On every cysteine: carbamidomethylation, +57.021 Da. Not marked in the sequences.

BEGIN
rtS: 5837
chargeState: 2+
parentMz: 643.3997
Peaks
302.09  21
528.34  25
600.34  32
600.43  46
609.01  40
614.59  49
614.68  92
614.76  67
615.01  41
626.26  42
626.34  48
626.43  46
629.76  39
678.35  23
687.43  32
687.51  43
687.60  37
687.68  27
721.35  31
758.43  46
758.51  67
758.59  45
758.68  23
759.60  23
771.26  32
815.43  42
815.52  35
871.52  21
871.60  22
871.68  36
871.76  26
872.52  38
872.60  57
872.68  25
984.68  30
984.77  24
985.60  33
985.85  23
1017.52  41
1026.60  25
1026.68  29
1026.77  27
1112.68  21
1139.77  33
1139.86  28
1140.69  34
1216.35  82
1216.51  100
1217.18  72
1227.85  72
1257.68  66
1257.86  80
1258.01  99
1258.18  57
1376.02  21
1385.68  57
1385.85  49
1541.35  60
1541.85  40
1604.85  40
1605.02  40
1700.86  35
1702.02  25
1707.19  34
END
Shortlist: {"MAVIIASNLLLK": "high, 90%"}
Modifications: none | Theoretical neutral mass: 1284.7839 Da | Precursor mass error: +0.7 ppm | Share of listed intensity explained: 12% | Bond coverage: 7 of 11 | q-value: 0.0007 | Protein match: Alanine dehydrogenase (ald, A0AAE2JTL9) | Residues: 137-148
Explained peaks: b3 302.09 | b5 528.34 | y5 600.43 | y6 687.51 | y7 758.51 | y8 871.68 | y9 984.68 | b10 1026.68 | b11 1139.77

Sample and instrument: Species listed for the study: Mycoplasmoides genitalium G37 and Mycoplasma mycoides subsp. capri str. GM12. Experimental condition: strain: JCVI-Syn3A; material: membrane-enriched cell fraction; genotype: synthetic minimal genome; medium: SP4 medium with 3 mg/mL maltose; time: stationary phase; extract: trypsin/Lys-C digest, C18 cleanup. The protease used was trypsin. Spectrometer: LTQ Orbitrap Velos Pro. MS2 resolution: low (0.5 m/z tolerance).